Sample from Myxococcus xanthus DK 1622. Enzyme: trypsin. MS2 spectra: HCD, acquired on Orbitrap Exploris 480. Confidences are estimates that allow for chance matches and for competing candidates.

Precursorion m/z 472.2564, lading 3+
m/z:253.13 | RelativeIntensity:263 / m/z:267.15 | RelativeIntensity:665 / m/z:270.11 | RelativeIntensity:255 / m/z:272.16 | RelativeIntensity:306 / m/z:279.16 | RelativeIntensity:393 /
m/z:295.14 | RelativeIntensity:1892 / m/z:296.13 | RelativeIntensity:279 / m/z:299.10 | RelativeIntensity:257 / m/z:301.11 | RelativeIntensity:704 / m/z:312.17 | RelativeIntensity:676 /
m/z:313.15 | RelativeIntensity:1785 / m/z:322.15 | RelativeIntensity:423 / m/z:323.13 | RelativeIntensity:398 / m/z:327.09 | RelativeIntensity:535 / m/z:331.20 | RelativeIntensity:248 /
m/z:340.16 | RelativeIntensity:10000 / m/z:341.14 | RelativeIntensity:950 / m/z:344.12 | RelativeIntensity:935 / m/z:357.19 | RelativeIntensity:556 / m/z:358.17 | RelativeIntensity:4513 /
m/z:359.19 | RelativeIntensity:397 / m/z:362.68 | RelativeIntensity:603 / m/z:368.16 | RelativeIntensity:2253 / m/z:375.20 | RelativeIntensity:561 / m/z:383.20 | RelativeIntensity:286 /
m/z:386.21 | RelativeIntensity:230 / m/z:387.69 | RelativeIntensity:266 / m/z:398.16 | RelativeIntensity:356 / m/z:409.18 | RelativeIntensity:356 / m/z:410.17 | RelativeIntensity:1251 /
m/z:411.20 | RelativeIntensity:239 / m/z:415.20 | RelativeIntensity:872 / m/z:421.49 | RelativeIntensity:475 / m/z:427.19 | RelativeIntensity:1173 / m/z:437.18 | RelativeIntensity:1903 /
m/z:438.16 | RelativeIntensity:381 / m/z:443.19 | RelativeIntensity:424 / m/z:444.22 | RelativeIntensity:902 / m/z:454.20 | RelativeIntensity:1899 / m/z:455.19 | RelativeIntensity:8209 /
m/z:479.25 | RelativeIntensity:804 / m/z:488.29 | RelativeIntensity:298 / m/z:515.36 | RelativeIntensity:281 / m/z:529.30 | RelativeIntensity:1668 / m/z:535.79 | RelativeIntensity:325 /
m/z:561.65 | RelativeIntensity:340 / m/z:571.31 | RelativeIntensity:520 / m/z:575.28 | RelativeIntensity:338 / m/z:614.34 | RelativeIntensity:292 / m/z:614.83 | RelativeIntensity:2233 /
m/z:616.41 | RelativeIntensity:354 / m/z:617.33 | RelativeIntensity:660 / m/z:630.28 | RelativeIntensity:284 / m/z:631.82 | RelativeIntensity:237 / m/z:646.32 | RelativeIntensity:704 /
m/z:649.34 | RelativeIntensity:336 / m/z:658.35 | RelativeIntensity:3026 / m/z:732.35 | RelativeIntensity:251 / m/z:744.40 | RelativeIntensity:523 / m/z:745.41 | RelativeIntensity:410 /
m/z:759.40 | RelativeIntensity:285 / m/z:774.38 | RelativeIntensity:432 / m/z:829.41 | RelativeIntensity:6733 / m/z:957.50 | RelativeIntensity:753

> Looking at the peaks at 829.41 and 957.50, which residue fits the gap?
The two peaks differ by 128.09; this matches lysine (K), residue mass 128.09.

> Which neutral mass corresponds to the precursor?
1413.747 Da; that is (m/z − 1.00728) times 3.

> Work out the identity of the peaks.
mz,ion
375.20,y3 +AER
617.33,y5 +EL
732.35,y6 +D
829.41,y7 +P
957.50,y8 +K
479.25,y8^2
535.79,y9^2 +L
571.31,y10^2 +A
614.83,y11^2 +S
658.35,y12^2 +S
357.19,y3-H2O
358.17,y3-NH3
649.34,y12-H2O^2
272.16,int SAL
359.19,int SSAL

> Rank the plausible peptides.
VSSALKPDELAER
Match confidence: confident
Not ruled out: n/a

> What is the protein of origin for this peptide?
D-3-phosphoglycerate dehydrogenase (serA, Q1CYP3), residues 46 to 58.

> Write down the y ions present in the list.
y3, y5, y6, y7, y8, y9, y10, y11 and y12.